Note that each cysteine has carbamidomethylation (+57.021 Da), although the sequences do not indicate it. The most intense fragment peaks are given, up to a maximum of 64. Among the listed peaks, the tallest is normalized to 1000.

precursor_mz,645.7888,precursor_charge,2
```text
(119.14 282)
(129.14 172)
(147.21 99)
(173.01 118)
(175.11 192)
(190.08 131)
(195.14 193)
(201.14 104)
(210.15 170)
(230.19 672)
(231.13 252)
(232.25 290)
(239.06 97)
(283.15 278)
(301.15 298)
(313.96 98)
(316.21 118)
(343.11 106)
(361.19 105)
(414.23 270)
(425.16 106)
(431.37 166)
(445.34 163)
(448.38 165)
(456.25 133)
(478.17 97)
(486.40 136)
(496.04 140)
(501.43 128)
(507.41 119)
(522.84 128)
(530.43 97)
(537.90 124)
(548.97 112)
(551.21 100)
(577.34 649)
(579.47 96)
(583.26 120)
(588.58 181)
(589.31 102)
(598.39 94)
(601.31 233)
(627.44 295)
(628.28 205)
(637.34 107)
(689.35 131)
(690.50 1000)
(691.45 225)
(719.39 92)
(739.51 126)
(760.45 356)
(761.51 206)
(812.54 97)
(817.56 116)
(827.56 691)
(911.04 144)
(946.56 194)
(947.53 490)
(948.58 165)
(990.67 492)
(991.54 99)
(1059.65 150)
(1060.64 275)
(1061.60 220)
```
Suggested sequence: DGQYHLESEGR (confident, 99%)
Elemental formula: C53H79N17O21 | Error: -0.5 ppm | Cleavages seen: 10 of 10 | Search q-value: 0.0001 | From protein: Enolase (eno, Q9RR60) | Location: 249-259 | Taxon: Deinococcus radiodurans
Matched peaks:
```text
(119.14 282) "none"
(129.14 172) "none"
(147.21 99) "none"
(173.01 118) "b2"
(175.11 192) "y1"
(190.08 131) "none"
(195.14 193) "none"
(201.14 104) "none"
(210.15 170) "none"
(230.19 672) "none"
(231.13 252) "none"
(232.25 290) "y2"
(239.06 97) "none"
(283.15 278) "b3-H2O"
(301.15 298) "b3"
(313.96 98) "none"
(316.21 118) "none"
(343.11 106) "none"
(361.19 105) "y3"
(414.23 270) "none"
(425.16 106) "none"
(431.37 166) "y4-NH3"
(445.34 163) "none"
(448.38 165) "y4"
(456.25 133) "none"
(478.17 97) "none"
(486.40 136) "none"
(496.04 140) "y8(2+)"
(501.43 128) "none"
(507.41 119) "none"
(522.84 128) "none"
(530.43 97) "none"
(537.90 124) "none"
(548.97 112) "none"
(551.21 100) "none"
(577.34 649) "y5"
(579.47 96) "none"
(583.26 120) "b5-H2O"
(588.58 181) "y10(2+)"
(589.31 102) "none"
(598.39 94) "none"
(601.31 233) "b5"
(627.44 295) "none"
(628.28 205) "none"
(637.34 107) "none"
(689.35 131) "none"
(690.50 1000) "y6"
(691.45 225) "y6 iso1"
(719.39 92) "none"
(739.51 126) "none"
(760.45 356) "none"
(761.51 206) "none"
(812.54 97) "none"
(817.56 116) "none"
(827.56 691) "y7"
(911.04 144) "none"
(946.56 194) "none"
(947.53 490) "none"
(948.58 165) "none"
(990.67 492) "y8"
(991.54 99) "y8 iso1"
(1059.65 150) "b9"
(1060.64 275) "none"
(1061.60 220) "none"
```

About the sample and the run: Species: Deinococcus radiodurans R1 = ATCC 13939 = DSM 20539. Experimental condition: strain: R1 (ATCC 13939); material: whole-cell lysate; genotype: wild type; treatment: 8-oxoG-modified RNA bait; medium: TGY; time: harvested at OD600 0.8; extract: RNA affinity pull-down eluate. For digestion, trypsin was used. Fragmentation technique: HCD. Low-resolution MS/MS; allow 0.5 m/z on fragment masses.